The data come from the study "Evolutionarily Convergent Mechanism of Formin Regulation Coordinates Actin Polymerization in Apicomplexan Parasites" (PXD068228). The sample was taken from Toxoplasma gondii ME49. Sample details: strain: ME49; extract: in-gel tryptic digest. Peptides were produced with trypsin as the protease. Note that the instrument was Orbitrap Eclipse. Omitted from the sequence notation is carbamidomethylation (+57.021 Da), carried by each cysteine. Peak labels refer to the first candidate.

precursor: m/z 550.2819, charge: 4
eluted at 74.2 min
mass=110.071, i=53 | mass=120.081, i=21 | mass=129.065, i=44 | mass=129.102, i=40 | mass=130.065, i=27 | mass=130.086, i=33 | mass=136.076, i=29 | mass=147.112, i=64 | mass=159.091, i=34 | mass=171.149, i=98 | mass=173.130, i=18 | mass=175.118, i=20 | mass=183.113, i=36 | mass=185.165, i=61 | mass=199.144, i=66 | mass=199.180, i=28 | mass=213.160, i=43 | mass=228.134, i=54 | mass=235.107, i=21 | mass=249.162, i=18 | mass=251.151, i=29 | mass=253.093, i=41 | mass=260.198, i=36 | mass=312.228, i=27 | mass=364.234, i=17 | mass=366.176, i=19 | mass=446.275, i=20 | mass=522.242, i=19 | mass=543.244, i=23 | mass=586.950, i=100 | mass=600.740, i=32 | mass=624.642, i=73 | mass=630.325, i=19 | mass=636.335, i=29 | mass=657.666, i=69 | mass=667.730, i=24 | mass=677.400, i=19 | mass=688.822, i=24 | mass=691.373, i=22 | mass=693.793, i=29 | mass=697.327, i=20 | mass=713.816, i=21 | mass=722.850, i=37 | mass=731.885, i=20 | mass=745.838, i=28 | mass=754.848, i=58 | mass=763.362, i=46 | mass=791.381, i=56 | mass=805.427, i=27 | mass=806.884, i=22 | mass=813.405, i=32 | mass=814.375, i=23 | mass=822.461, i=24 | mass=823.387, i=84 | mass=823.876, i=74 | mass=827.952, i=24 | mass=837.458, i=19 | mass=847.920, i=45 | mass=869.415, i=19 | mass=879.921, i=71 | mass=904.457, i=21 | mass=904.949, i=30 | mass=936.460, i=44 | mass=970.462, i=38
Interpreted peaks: 147.112 is y(1) +K; 260.198 is y(2) +L; 446.275 is y(3) +W; 869.415 is y(6) +M(+15.99)FE; 970.462 is y(7) +T; 697.327 is y(11)++; 754.848 is y(12)++ +D; 823.387 is y(13)++ +H; 879.921 is y(14)++ +L; 586.950 is y(14)+++; 936.460 is y(15)++ +L; 624.642 is y(15)+++; 657.666 is y(16)+++ +V; 129.065 is b(2) +GA; 228.134 is b(3) +V; 129.102 is y(1)-H2O; 130.086 is y(1)-NH3; 805.427 is y(6)-CH4SO; 688.822 is y(11)-NH3++; 722.850 is y(12)-CH4SO++; 745.838 is y(12)-H2O++; 791.381 is y(13)-CH4SO++; 814.375 is y(13)-H2O++; 847.920 is y(14)-CH4SO++; 904.457 is y(15)-CH4SO++; 171.149 is internal VV-CO; 185.165 is internal VL-CO; 199.144 is internal VV; 213.160 is internal VL; 251.151 is internal LH; 253.093 is internal HD; 312.228 is internal VVL; 364.234 is internal LLH; 366.176 is internal LHD; 110.071 is imm H; 120.081 is imm F; 159.091 is imm W
Likeliest peptide: GAVVLLHDQGTHTM(+15.99)FEWLK (confidence 0.99)
Elemental formula: C100H152N26O28S
Share of listed intensity explained: 69%
Cleavages seen: 12 of 18
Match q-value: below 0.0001
Species: Toxoplasma gondii
Precursor neutral mass: 2197.098 Da
Residues the ladder does not order: G1-A2, Q9-H12, M14-E16